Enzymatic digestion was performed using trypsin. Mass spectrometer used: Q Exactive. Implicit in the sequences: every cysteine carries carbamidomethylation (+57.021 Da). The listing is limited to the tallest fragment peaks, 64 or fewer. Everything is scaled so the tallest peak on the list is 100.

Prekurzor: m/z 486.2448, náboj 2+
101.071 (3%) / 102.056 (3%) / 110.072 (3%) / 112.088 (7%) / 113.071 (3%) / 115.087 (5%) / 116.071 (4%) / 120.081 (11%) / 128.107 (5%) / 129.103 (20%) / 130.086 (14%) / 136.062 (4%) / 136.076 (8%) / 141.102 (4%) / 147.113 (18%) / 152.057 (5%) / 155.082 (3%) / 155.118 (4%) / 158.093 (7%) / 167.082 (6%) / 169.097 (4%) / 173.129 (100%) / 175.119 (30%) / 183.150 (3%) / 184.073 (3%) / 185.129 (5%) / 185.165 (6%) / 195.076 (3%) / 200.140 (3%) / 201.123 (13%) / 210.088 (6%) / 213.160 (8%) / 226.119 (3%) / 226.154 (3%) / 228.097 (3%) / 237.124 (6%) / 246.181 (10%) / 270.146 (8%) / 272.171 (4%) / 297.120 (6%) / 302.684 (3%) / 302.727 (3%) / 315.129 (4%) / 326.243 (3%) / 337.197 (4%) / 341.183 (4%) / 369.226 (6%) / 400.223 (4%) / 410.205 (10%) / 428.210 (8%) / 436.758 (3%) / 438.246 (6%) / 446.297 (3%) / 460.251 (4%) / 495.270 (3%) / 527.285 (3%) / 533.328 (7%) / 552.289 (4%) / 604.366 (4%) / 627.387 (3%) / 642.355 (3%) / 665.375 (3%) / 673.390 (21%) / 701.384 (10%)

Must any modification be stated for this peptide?
Yes, the following: phosphorylation on S3.

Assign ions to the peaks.
mz,ion
147.113,y1
246.181,y2
446.297,y4
533.328,y5
604.366,y6
302.684,y6²⁺
201.123,b2
129.103,y1-H2O
130.086,y1-NH3
673.390,y7-H3PO4
337.197,y7-H3PO4²⁺
270.146,b3-H3PO4
341.183,b4-H3PO4
428.210,b5-H3PO4
173.129,a2
185.165,internal LV-CO
213.160,internal LV

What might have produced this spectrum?
SLS(ph)ASSLVK
Est. probability: 99%
Close rivals: none in contention

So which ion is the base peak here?
m/z 173.129 is identified as a2, representing the first 2 residues (SL), charge 1+, minus CO.

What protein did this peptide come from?
Protein phosphatase type 1 complex subunit Hex2/Reg1 (NCU09310, V5IQL7), residues 291 to 299.

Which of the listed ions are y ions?
y1, y2, y4, y5 and y6.

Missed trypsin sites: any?
No site was missed.